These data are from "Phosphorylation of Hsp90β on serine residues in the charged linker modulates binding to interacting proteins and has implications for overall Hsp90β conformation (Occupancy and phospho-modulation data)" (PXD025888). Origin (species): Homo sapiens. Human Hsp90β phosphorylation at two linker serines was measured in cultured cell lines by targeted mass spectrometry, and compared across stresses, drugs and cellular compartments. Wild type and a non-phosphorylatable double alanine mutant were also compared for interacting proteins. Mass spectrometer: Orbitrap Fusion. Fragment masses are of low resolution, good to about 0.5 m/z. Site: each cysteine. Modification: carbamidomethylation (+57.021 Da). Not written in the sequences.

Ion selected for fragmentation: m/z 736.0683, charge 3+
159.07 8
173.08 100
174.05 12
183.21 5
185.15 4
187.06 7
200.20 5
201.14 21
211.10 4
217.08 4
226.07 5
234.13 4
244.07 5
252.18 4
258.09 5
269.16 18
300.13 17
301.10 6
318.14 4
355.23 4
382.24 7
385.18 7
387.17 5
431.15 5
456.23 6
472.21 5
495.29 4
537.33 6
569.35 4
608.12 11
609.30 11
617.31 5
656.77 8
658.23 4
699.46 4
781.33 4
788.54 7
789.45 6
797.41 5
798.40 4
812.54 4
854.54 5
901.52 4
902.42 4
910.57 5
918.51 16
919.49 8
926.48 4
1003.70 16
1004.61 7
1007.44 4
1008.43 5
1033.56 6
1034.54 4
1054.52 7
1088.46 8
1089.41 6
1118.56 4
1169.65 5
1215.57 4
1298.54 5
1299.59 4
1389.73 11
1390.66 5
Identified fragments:
159.07: W immonium
173.08: a2
201.14: b2
252.18: y2-17
258.09: b3
269.16: y2
382.24: y3
387.17: b4
472.21: a5
495.29: y4
609.30: y5
788.54: y13^2+
910.57: y15^2+
918.51: y8
919.49: y8 13C
1003.70: y17^2+
1033.56: y9
1034.54: y9 13C
1169.65: y10
1389.73: y12
1390.66: y12 13C
ID: TVGEIMWGYK(+8.01)DPLVNLINK(+8.01) (confidence 99%)
PTMs: a heavy SILAC label on K10 and a heavy SILAC label on K19; Precursor mass error: -0.4 ppm; Source protein: Scavenger receptor class B member 1 (SCARB1, Q8WTV0); Position in protein: 175-193; Neutral mass: 2205.183 Da; Stretches of unproven order: T1-V2, I5-M6, G8-Y9, P12-V14, N18-K19